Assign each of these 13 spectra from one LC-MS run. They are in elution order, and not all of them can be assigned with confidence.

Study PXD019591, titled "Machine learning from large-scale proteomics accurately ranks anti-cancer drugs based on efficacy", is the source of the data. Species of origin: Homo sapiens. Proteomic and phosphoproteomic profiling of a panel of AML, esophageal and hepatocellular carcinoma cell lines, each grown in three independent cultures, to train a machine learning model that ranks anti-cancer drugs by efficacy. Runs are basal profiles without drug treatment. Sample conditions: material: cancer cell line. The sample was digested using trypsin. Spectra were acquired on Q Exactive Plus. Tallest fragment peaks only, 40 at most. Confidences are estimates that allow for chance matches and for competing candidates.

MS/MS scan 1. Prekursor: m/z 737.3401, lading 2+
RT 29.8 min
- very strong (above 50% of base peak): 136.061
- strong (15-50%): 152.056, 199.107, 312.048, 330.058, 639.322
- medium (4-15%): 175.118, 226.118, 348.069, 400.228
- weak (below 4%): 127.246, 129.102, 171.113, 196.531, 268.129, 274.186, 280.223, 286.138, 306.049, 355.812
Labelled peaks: 175.12 y1, 400.23 y3, 199.11 b2, 286.14 b3, 268.13 b3-H2O, 171.11 a2
First choice: TPSPTPQPTS[Phospho]PQR
Match confidence: 55%
Competing matches: TPSPT[Phospho]PQPTSPQR (confidence 20%); TPSPTPQPT[Phospho]SPQR (confidence 5%)
Localization is not certain.
Protein: Microtubule-associated serine/threonine-protein kinase 4 (MAST4, O15021)
Position in protein: 1382-1394

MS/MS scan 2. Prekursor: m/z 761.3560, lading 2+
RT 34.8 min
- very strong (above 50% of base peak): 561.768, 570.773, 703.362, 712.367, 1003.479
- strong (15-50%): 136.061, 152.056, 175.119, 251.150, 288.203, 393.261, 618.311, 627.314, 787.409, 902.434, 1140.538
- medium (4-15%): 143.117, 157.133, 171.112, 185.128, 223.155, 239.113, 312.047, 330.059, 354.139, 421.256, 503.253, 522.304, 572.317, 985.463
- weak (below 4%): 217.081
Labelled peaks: 175.12 y1, 288.20 y2, 171.11 b2, 421.26 b4, 522.30 b5, 572.32 y5-H3PO4, 787.41 y7-H3PO4, 902.43 y8-H3PO4, 1003.48 y9-H3PO4, 1140.54 y10-H3PO4, 570.77 y10-H3PO4^2+, 627.31 y11-H3PO4^2+, 143.12 a2, 393.26 a4, 712.37 parent-H3PO4^2+, 217.08 int TD, 223.16 int LH-CO, 239.11 int HT, 251.15 int LH, 354.14 int HTD
First choice: GILHTDSQSQS[Phospho]LR
Match confidence: 55%
Competing matches: GILHTDSQS[Phospho]QSLR (confidence 30%); GILHTDS[Phospho]QSQSLR (confidence 10%)
Localization is not certain.
Protein: Tyrosine-protein phosphatase non-receptor type 14 (PTPN14, Q15678)
Position in protein: 455-467

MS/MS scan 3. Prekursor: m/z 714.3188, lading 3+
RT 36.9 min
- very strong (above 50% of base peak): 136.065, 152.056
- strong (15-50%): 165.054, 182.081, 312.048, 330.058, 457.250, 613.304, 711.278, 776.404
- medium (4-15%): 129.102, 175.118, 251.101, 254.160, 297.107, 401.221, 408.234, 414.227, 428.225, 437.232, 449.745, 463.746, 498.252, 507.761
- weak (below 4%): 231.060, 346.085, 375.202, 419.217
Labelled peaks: 175.12 y1, 457.25 y4, 711.28 y6, 254.16 b2, 408.23 b4, 613.30 y6-H3PO4, 776.40 b8-H3PO4, 437.23 b9-H3PO4^2+
First choice: RPPGPTTS[Phospho]PASTSLSS[Phospho]PGQR
Match confidence: 50%
Competing matches: RPPGPTTS[Phospho]PASTSLS[Phospho]SPGQR (confidence 10%); RPPGPT[Phospho]TSPASTSLSS[Phospho]PGQR (confidence 10%); RPPGPTT[Phospho]SPASTSLSS[Phospho]PGQR (confidence 10%)
Localization is not certain.

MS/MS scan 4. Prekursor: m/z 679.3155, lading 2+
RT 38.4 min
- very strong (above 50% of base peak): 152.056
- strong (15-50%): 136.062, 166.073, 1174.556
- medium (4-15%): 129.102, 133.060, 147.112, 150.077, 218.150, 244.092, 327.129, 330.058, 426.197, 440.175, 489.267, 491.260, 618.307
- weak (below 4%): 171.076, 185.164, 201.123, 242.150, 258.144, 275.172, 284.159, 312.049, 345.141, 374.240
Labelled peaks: 147.11 y1, 275.17 y2, 374.24 y3, 489.27 y4, 618.31 y5, 201.12 b2, 129.10 y1-H2O, 258.14 y2-NH3, 284.16 b3-H2O
First choice: LSTGT[Phospho]TVEDVQK
Match confidence: 30%
Competing matches: LST[Phospho]GTTVEDVQK (confidence 30%); LSTGTT[Phospho]VEDVQK (confidence 25%)
Localization is not certain.
Protein: Pleckstrin homology-like domain family B member 2 (PHLDB2, Q86SQ0)
Position in protein: 467-478

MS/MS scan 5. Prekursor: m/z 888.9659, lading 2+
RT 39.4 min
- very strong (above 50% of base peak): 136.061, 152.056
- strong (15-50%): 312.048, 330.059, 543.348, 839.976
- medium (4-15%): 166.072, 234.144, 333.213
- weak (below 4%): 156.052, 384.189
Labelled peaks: 234.14 y2, 333.21 y3, 543.35 y5, 384.19 b4-H3PO4, 839.98 parent-H3PO4^2+
First choice: NSLS[Phospho]PVQATQKPLVSK
Match confidence: 65%
Competing matches: NSLSPVQAT[Phospho]QKPLVSK (confidence 10%); NS[Phospho]LSPVQATQKPLVSK (confidence 10%)
Localization is not certain.
Protein: Ladinin-1 (LAD1, O00515)
Position in protein: 120-135

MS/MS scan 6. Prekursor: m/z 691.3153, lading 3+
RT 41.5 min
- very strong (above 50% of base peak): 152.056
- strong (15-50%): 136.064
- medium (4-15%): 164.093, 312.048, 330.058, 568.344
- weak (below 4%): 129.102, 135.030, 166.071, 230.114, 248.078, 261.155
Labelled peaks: 261.16 y2, 568.34 y5, 230.11 b2, 129.10 y1-H2O
First choice: QTSIQSPSSYGNSS[Phospho]PPLNK
Match confidence: 25%
Competing matches: QTSIQS[Phospho]PSSYGNSSPPLNK (confidence 15%); QTSIQSPSSYGNS[Phospho]SPPLNK (confidence 5%)
Localization is not certain.

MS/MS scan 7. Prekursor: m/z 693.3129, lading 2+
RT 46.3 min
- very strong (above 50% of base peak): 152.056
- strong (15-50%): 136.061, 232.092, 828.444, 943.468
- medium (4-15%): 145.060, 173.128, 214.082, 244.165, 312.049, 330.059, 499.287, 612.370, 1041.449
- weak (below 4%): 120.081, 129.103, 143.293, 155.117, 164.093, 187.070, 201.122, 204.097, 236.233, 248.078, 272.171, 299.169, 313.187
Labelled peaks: 244.17 y2, 1041.45 y9, 145.06 b2, 232.09 b3, 129.10 y1-H2O, 313.19 y3-H3PO4, 499.29 y5-H3PO4, 612.37 y6-H3PO4, 828.44 y8-H3PO4, 943.47 y9-H3PO4, 214.08 b3-H2O, 204.10 a3, 173.13 int SL-CO, 201.12 int SL
First choice: SGSLDSELSVS[Phospho]PK
Match confidence: 85%
Competing matches: SGSLDSELS[Phospho]VSPK (confidence 10%)
Localization is not certain.
Monoisotopic mass: 1384.6123 Da
Explained intensity: 46%
Protein: A-kinase anchor protein 13 (AKAP13, Q12802)
Position in protein: 2718-2730
Order not shown by the fragments: S1-G2, D5-S11, P12-K13

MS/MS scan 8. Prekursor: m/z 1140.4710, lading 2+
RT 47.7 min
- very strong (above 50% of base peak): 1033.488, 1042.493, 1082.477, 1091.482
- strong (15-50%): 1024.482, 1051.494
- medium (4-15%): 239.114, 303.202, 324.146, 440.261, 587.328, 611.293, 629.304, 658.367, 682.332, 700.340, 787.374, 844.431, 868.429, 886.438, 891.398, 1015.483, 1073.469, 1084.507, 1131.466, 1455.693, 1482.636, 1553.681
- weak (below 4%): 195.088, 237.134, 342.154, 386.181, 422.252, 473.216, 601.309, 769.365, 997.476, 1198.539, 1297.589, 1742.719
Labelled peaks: 303.20 y3, 440.26 y4, 587.33 y5, 658.37 y6, 844.43 y8, 239.11 b2, 386.18 b3, 473.22 b4, 629.30 b6, 700.34 b7, 787.37 b8, 886.44 b9, 1015.48 b10, 422.25 y4-H2O, 1482.64 y14-H3PO4, 611.29 b6-H2O, 682.33 b7-H2O, 769.37 b8-H2O, 868.43 b9-H2O, 997.48 b10-H2O, 1084.51 b11-H3PO4, 1742.72 b17-H3PO4, 601.31 a6, 1091.48 parent-H3PO4^2+, 1131.47 parent-H2O^2+, 237.13 int HV
First choice: HTFSGVASVES[Phospho]SS[Phospho]GEAFHVGK
Match confidence: 50%
Competing matches: HTFSGVASVES[Phospho]S[Phospho]SGEAFHVGK (confidence 30%); HTFSGVASVESS[Phospho]S[Phospho]GEAFHVGK (confidence 20%)
Localization is not certain.
Protein: Alpha-2-HS-glycoprotein (AHSG, P12763)
Position in protein: 313-333

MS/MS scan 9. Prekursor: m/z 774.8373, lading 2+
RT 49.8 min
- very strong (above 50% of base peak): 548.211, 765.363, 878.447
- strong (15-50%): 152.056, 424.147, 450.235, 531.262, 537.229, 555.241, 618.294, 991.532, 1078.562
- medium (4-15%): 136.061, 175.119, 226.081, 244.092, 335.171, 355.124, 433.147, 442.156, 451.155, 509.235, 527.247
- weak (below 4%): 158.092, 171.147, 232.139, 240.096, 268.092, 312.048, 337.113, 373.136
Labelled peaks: 175.12 y1, 232.14 y2, 531.26 y5, 618.29 y6, 765.36 y7, 878.45 y8, 991.53 y9, 1078.56 y10, 158.09 y1-NH3, 244.09 b3-H3PO4, 373.14 b4-H3PO4
First choice: SSS[Phospho]ESLIFSGNQGR
Match confidence: 35%
Competing matches: SS[Phospho]SESLIFSGNQGR (confidence 35%); S[Phospho]SSESLIFSGNQGR (confidence 25%)
Localization is not certain.
Protein: Tensin-4 (TNS4, Q8IZW8)
Position in protein: 196-209

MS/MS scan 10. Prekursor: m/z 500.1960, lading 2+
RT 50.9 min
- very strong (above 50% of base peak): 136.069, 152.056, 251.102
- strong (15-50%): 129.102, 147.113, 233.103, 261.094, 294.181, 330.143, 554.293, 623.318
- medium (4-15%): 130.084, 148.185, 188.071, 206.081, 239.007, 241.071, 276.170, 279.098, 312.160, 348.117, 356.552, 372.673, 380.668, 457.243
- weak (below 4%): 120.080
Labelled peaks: 147.11 y1, 294.18 y2, 457.24 y3, 554.29 y4, 279.10 b2, 129.10 y1-H2O, 130.08 y1-NH3, 276.17 y2-H2O, 623.32 y5-H3PO4, 312.16 y5-H3PO4^2+, 348.12 b3-H3PO4, 251.10 a2, 120.08 imm F
First choice: DYS[Phospho]PYFK
Match confidence: 99%
Competing matches: none
Monoisotopic mass: 998.3787 Da
Explained intensity: 52%
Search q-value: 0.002
Order not shown by the fragments: D1-Y2

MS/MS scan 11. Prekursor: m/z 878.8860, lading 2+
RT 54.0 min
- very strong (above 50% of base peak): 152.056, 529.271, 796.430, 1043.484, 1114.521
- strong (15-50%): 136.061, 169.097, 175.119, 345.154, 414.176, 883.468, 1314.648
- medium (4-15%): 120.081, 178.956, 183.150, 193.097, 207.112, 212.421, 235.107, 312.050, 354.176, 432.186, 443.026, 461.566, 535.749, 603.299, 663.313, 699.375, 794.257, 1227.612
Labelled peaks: 175.12 y1, 529.27 y5, 699.38 y7, 796.43 y8, 883.47 y9, 1043.48 y10, 1114.52 y11, 1227.61 y12, 1314.65 y13, 345.15 b3-H3PO4, 432.19 b4-H3PO4, 169.10 int PA, 120.08 imm F
First choice: S[Phospho]FQSLAC[Carbamidomethyl]SPGLPAADR
Match confidence: 95%
Competing matches: none
Monoisotopic mass: 1755.7651 Da
Explained intensity: 68%
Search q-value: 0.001
Protein: PDZ and LIM domain protein 2 (PDLIM2, Q96JY6)
Position in protein: 154-169
Order not shown by the fragments: S1-Q3, G10-L11, P12-D15

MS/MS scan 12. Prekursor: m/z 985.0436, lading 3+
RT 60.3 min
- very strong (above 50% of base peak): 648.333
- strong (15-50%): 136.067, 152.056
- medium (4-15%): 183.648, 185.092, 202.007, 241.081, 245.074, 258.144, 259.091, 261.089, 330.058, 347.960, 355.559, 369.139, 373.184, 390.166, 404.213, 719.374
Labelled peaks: 404.21 y3, 648.33 y5, 719.37 y6, 261.09 b2, 258.14 y2-H2O, 241.08 int EE-H2O, 259.09 int EE, 373.18 int PFQ
First choice: EMLM[Oxidation]EDVGS[Phospho]EEEQEEEDEAPFQEK
Match confidence: 30%
Competing matches: EM[Oxidation]LMEDVGS[Phospho]EEEQEEEDEAPFQEK (confidence 30%)
Localization is not certain.

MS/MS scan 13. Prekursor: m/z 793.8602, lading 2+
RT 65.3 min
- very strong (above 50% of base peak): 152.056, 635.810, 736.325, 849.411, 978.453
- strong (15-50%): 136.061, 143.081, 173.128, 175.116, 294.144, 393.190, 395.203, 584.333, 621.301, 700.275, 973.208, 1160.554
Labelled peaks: 175.12 y1, 393.19 y3, 621.30 y5, 736.33 y6, 849.41 y7, 978.45 y8, 1160.55 y10-H3PO4, 173.13 a2
First choice: TVQS[Phospho]LEIDLDSMR
Match confidence: 98%
Competing matches: none
Monoisotopic mass: 1585.7059 Da
Explained intensity: 57%
Protein: Keratin, type I cytoskeletal 18 (KRT18, P05783)
Position in protein: 302-314
Order not shown by the fragments: T1-L5, L9-D10, S11-M12